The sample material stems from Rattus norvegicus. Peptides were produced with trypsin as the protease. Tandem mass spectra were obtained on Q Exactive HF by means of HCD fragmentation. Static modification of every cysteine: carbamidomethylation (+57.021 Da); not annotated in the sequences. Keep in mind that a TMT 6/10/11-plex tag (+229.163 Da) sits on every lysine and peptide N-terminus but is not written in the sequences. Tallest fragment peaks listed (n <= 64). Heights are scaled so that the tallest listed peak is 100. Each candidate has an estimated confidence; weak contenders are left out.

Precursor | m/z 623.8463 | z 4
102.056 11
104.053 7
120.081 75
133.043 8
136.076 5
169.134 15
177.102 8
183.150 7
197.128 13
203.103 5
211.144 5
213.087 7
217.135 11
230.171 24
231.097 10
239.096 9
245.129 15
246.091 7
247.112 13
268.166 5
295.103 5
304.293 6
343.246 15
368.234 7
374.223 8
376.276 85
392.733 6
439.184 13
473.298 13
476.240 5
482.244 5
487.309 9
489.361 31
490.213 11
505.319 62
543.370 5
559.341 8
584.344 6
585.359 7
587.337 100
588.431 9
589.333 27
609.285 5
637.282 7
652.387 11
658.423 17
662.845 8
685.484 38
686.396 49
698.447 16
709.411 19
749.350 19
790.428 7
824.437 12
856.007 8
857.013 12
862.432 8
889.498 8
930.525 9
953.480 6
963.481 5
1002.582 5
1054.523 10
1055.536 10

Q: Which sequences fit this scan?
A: {"DMLCITEETFGPLAPVIK": "very high, 99%"}

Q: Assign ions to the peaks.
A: {"102.056": "Imm-E", "104.053": "Imm-M", "120.081": "Imm-F", "133.043": "Imm-C(cam)", "230.171": "intact tag", "268.166": "internal-GPL", "343.246": "y4 2+", "376.276": "y1", "476.240": "b2", "489.361": "y2", "588.431": "y3", "589.333": "b3", "685.484": "y4", "749.350": "b4", "862.432": "b5", "963.481": "b6"}

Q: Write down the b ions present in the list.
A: b2, b3, b4, b5 and b6.

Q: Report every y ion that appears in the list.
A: y1, y2, y3 and y4.

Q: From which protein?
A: Succinate-semialdehyde dehydrogenase, mitochondrial (Aldh5a1, A0ABK0LYL6), residues 510 to 527.